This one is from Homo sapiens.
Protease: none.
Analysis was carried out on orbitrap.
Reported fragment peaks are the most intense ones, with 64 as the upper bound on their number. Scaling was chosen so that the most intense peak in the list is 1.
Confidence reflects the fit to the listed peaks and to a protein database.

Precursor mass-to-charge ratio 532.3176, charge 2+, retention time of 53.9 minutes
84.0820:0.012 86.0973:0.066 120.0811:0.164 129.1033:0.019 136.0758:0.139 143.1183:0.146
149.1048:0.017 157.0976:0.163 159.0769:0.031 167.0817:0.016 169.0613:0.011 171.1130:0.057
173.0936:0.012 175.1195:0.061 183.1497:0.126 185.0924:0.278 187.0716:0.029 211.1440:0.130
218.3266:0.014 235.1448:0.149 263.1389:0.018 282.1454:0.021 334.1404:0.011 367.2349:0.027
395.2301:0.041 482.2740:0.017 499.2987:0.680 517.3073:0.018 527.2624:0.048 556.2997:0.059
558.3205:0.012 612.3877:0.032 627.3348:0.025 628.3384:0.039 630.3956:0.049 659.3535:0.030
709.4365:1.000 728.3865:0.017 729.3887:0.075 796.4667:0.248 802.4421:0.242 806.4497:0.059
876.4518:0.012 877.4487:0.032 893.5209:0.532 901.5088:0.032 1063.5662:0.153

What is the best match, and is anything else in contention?
  AVPSPIPVQR [very strong]

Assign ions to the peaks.
y6 709.4365 | y4 499.2987 | y8 893.5209 | int(PS) 185.0924 | y7 796.4667 | int(PS-CO) 157.0976 | a2 143.1183 | int(PI) 211.1440 | int(PI-CO) 183.1497 | immonium L/I 86.0973 | y1 175.1195 | b2 171.1130 | int(PSPI) 395.2301 | y5 612.3877 | int(PSP) 282.1454 | y4-NH3 482.2740 | int(PS-H2O) 167.0817
Probable co-eluting peptide: DAFTAPFHR, charge 2, m/z 531.26; its peaks: b2 187.0716 | b3 334.1404 | y4 556.2997 | y5 627.3348 | y6 728.3865